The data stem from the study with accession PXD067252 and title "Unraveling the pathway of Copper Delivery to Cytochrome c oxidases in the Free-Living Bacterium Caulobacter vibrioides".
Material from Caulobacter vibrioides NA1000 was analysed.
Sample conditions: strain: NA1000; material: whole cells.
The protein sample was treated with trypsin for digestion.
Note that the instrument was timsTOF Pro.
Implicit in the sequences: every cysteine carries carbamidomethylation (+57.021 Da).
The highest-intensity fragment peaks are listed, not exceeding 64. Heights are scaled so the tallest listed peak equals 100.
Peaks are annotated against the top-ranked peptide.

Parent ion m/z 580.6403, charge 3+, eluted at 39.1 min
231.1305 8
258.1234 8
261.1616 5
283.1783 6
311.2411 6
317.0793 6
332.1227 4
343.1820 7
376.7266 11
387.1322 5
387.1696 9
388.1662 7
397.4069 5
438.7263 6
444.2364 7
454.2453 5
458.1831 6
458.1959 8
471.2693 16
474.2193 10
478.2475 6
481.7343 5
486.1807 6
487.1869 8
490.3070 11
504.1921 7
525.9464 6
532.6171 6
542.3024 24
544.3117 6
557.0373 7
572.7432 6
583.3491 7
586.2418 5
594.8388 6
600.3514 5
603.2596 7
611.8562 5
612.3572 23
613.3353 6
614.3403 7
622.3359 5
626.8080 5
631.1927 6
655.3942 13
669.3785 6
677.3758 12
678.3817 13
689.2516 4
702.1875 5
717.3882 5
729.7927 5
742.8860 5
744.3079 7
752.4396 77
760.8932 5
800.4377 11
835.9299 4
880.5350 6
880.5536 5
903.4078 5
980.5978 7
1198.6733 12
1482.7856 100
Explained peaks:
y5 471.2693
y6 +A 542.3024
y7 +L 655.3942
y8 +P 752.4396
y8^2 376.7266
y9 +K 880.5350
y10^2 +V 490.3070
y11^2 +W 583.3491
y12^2 +G 611.8562
y13^2 +M 677.3758
y14 +E 1482.7856
b2 +AW 258.1234
b3 +E 387.1696
y5-17 454.2453
b11-17^2 626.8080
int MGWV 474.2193
int WEMG 504.1921
Sequences that fit: {"AWEMGWVKPLAAGPAR": "high, 99%"}
Mods: none | Backbone bonds with an ion: 10 of 15 | Protein: Glutamate synthase (NADPH) small chain GltD (gltD, A0A0H3CCY2)